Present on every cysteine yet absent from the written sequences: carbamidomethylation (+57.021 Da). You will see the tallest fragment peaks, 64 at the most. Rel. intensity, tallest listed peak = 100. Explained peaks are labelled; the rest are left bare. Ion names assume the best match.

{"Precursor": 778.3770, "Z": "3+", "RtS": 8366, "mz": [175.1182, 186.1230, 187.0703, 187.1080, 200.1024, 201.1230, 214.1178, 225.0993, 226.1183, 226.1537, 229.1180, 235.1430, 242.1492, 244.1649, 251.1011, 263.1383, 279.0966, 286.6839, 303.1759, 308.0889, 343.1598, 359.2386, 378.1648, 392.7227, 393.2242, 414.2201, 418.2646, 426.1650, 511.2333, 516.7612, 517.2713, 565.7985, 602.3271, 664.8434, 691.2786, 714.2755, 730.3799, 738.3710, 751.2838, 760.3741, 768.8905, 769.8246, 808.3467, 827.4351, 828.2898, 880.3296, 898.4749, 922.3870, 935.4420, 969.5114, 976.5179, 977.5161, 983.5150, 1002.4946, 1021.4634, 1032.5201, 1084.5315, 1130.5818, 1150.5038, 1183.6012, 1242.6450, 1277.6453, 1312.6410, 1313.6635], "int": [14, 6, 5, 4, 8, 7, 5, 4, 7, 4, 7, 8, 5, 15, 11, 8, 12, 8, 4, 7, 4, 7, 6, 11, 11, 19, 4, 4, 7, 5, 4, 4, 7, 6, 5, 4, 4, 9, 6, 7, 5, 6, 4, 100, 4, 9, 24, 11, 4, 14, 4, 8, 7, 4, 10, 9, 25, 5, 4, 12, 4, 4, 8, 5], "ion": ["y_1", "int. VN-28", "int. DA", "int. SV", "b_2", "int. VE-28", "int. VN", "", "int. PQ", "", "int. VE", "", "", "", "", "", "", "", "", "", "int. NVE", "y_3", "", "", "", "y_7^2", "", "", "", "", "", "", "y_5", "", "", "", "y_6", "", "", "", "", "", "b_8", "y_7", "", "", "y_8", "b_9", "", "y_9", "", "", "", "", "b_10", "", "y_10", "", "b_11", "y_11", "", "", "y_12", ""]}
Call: AQM[+15.9949]TSSSVNVEVDAAPQQDLAR - 0.99
Modified residues: oxidation on M3; Formula: C94H157N29O38S; Calculated mass: 2332.0965 Da; Mass error: +5.4 ppm; Explained intensity: 55%; Bond coverage: 13 of 21; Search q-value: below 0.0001; Neutral mass: 2332.109 Da; Stretches of unproven order: A1-Q2, M3-V8, Q18-D19, L20-A21

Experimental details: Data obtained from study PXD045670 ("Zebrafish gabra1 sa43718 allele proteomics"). Species sampled: Danio rerio. The sample: material: whole brain homogenate. The protease used was trypsin. The instrument used was Q Exactive.